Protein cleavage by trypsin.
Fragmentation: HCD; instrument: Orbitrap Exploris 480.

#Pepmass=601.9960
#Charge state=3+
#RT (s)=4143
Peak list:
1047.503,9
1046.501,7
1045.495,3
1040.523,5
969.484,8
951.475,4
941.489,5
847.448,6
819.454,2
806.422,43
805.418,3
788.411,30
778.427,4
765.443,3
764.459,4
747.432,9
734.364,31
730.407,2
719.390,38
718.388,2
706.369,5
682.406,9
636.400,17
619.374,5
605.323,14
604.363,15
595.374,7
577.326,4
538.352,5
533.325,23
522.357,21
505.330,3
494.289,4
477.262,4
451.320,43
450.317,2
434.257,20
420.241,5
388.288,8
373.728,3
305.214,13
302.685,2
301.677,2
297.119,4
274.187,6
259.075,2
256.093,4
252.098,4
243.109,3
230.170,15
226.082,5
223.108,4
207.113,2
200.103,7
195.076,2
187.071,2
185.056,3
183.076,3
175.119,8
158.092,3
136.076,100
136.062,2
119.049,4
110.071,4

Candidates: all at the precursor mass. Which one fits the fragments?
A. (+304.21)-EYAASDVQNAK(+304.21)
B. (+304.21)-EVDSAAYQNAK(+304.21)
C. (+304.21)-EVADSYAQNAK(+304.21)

Candidate C. Matches among the b and y ions: 6 for A, 8 for B and 11 for C.

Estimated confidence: almost certain
Identified fragments: 136.076 = Imm-Y, 187.071 = AD internal, 200.103 = AQ internal, 243.109 = QN internal, 305.214 = cleaved tag, 434.257 = b1, 451.320 = y1, 505.330 = a2, 522.357 = y2, 533.325 = b2, 604.363 = b3, 619.374 = y3-NH3, 636.400 = y3, 719.390 = b4, 747.432 = y4-NH3, 764.459 = y4, 778.427 = a5, 788.411 = b5-H2O, 806.422 = b5, 941.489 = a6, 951.475 = b6-H2O, 969.484 = b6, 1040.523 = b7